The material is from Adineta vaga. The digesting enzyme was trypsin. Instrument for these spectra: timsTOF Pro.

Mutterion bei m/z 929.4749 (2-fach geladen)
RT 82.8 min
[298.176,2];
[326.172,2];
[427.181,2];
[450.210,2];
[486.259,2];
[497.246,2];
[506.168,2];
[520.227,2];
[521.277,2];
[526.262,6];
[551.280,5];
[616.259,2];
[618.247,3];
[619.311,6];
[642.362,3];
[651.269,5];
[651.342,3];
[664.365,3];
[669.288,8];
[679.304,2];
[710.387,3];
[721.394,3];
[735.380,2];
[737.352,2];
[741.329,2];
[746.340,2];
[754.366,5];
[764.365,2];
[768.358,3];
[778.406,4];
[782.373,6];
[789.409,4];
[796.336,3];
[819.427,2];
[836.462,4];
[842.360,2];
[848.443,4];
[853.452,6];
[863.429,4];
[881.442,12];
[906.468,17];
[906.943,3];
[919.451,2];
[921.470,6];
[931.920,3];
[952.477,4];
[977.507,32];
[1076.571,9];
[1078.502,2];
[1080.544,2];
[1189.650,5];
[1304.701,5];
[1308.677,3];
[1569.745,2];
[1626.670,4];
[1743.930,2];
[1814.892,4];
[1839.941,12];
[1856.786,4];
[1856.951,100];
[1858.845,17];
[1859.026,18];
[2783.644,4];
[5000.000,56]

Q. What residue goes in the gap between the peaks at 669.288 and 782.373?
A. It works out to 113.085, which fits leucine or isoleucine (L/I) (residue mass 113.084).

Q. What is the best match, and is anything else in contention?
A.
- YGLGYDLVAGANIAGFEK | firm, 99%

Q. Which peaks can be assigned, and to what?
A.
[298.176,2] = unassigned;
[326.172,2] = unassigned;
[427.181,2] = unassigned;
[450.210,2] = unassigned;
[486.259,2] = unassigned;
[497.246,2] = unassigned;
[506.168,2] = unassigned;
[520.227,2] = unassigned;
[521.277,2] = unassigned;
[526.262,6] = unassigned;
[551.280,5] = y5+;
[616.259,2] = unassigned;
[618.247,3] = unassigned;
[619.311,6] = unassigned;
[642.362,3] = unassigned;
[651.269,5] = b6-H2O+;
[651.342,3] = unassigned;
[664.365,3] = y6+;
[669.288,8] = b6+;
[679.304,2] = unassigned;
[710.387,3] = unassigned;
[721.394,3] = unassigned;
[735.380,2] = unassigned;
[737.352,2] = unassigned;
[741.329,2] = unassigned;
[746.340,2] = unassigned;
[754.366,5] = y15-NH3++;
[764.365,2] = b7-H2O+;
[768.358,3] = unassigned;
[778.406,4] = y7+;
[782.373,6] = b7+;
[789.409,4] = unassigned;
[796.336,3] = unassigned;
[819.427,2] = y16++;
[836.462,4] = unassigned;
[842.360,2] = unassigned;
[848.443,4] = unassigned;
[853.452,6] = unassigned;
[863.429,4] = b8-H2O+;
[881.442,12] = b8+;
[906.468,17] = y9+;
[906.943,3] = unassigned;
[919.451,2] = unassigned;
[921.470,6] = unassigned;
[931.920,3] = unassigned;
[952.477,4] = b9+;
[977.507,32] = y10+;
[1076.571,9] = y11+;
[1078.502,2] = unassigned;
[1080.544,2] = b11+;
[1189.650,5] = y12+;
[1304.701,5] = y13+;
[1308.677,3] = unassigned;
[1569.745,2] = unassigned;
[1626.670,4] = unassigned;
[1743.930,2] = unassigned;
[1814.892,4] = unassigned;
[1839.941,12] = unassigned;
[1856.786,4] = unassigned;
[1856.951,100] = unassigned;
[1858.845,17] = unassigned;
[1859.026,18] = unassigned;
[2783.644,4] = unassigned;
[5000.000,56] = unassigned

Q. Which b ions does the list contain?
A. b6, b7, b8, b9 and b11.

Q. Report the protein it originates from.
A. Glutamate dehydrogenase (EDS130_LOCUS9838, A0A813ZR96, Adineta ricciae), residues 421 to 438; the same sequence is also encoded elsewhere (other genes: 2).